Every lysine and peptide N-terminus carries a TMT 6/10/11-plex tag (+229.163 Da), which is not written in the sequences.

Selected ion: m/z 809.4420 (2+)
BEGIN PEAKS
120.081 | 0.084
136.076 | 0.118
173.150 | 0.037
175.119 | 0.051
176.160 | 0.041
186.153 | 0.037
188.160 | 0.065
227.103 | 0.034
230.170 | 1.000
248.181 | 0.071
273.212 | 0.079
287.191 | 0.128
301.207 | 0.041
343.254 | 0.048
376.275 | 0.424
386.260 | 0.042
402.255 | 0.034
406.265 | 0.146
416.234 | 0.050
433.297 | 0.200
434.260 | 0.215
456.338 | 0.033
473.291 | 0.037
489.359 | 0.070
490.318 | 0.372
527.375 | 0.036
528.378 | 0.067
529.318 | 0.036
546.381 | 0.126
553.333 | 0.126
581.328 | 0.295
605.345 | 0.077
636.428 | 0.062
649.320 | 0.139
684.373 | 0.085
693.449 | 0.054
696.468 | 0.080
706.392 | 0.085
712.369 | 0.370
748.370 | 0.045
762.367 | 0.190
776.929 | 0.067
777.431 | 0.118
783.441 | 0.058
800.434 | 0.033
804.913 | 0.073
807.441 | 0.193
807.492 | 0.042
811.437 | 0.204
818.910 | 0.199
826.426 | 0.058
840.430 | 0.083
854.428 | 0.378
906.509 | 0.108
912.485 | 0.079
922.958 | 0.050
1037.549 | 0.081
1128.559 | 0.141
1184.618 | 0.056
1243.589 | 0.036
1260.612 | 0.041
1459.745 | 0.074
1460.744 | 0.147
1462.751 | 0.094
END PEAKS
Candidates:
* GFFMVTTDNK - near certain
Modifications: only the fixed ones
Monoisotopic mass: 1616.8638 Da
Share of listed intensity explained: 57%
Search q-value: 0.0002
Precursor neutral mass: 1616.869 Da
Peaks accounted for:
BEGIN PEAKS
120.081 | 0.084 (imm. F)
136.076 | 0.118 (none)
173.150 | 0.037 (none)
175.119 | 0.051 (none)
176.160 | 0.041 (none)
186.153 | 0.037 (none)
188.160 | 0.065 (none)
227.103 | 0.034 (none)
230.170 | 1.000 (cleaved tag)
248.181 | 0.071 (none)
273.212 | 0.079 (none)
287.191 | 0.128 (b1)
301.207 | 0.041 (none)
343.254 | 0.048 (none)
376.275 | 0.424 (y1)
386.260 | 0.042 (none)
402.255 | 0.034 (none)
406.265 | 0.146 (a2)
416.234 | 0.050 (none)
433.297 | 0.200 (none)
434.260 | 0.215 (b2)
456.338 | 0.033 (none)
473.291 | 0.037 (y2-NH3)
489.359 | 0.070 (none)
490.318 | 0.372 (y2)
527.375 | 0.036 (none)
528.378 | 0.067 (none)
529.318 | 0.036 (none)
546.381 | 0.126 (none)
553.333 | 0.126 (a3)
581.328 | 0.295 (b3)
605.345 | 0.077 (y3)
636.428 | 0.062 (none)
649.320 | 0.139 (none)
684.373 | 0.085 (a4)
693.449 | 0.054 (none)
696.468 | 0.080 (none)
706.392 | 0.085 (y4)
712.369 | 0.370 (b4)
748.370 | 0.045 (none)
762.367 | 0.190 (none)
776.929 | 0.067 (none)
777.431 | 0.118 (none)
783.441 | 0.058 (a5)
800.434 | 0.033 (precursor-H2O++)
804.913 | 0.073 (none)
807.441 | 0.193 (y5)
807.492 | 0.042 (none)
811.437 | 0.204 (b5)
818.910 | 0.199 (none)
826.426 | 0.058 (none)
840.430 | 0.083 (none)
854.428 | 0.378 (none)
906.509 | 0.108 (y6)
912.485 | 0.079 (b6)
922.958 | 0.050 (none)
1037.549 | 0.081 (y7)
1128.559 | 0.141 (b8)
1184.618 | 0.056 (y8)
1243.589 | 0.036 (none)
1260.612 | 0.041 (none)
1459.745 | 0.074 (none)
1460.744 | 0.147 (none)
1462.751 | 0.094 (none)
END PEAKS

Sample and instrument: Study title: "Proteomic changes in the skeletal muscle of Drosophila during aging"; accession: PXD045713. The specimen is from Drosophila melanogaster. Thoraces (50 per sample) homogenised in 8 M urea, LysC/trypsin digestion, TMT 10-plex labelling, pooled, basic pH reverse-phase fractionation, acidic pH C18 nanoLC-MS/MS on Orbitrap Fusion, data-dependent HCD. The sample: run type: fraction series; strain: w1118; material: thorax (skeletal muscle), male; mixed conditions: age 1 week and 8 weeks; fraction: 12. Protein cleavage by trypsin. Note that the data were acquired on Orbitrap Fusion with HCD fragmentation.